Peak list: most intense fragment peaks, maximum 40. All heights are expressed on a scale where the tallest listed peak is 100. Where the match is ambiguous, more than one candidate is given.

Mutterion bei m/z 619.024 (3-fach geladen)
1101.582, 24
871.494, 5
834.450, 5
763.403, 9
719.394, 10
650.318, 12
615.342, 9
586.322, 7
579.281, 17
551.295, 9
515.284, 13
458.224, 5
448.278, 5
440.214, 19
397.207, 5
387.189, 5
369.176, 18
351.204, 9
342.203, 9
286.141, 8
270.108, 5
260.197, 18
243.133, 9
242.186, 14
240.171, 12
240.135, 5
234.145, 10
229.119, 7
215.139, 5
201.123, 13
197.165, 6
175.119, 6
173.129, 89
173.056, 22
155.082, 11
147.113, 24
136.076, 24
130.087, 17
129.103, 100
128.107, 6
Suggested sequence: [Carbamyl]-KIEVIKPGDLGVDLTSK 0.90
Modified residues: carbamylation on the N-terminus | Molecular formula: C82H143N21O27 | Matched intensity: 35%
Interpreted peaks: 147.113 y1 | 234.145 y2 | 448.278 y4 | 719.394 y7 | 1101.582 y11 | 551.295 y11^2+ | 615.342 y12^2+ | 129.103 y1-H2O | 130.087 y1-NH3 | 397.207 b3-NH3

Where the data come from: Source organism: Homo sapiens. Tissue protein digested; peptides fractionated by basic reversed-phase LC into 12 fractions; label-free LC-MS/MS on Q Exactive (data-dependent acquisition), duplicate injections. Sample details: material: lung tissue; clinical group: lung squamous cell carcinoma tumor; method: label-free LC-MS/MS, Q Exactive, basic reversed-phase fractionation; fraction: bRPLC fraction 02. enzyme=trypsin. Ion dissociation was performed by HCD.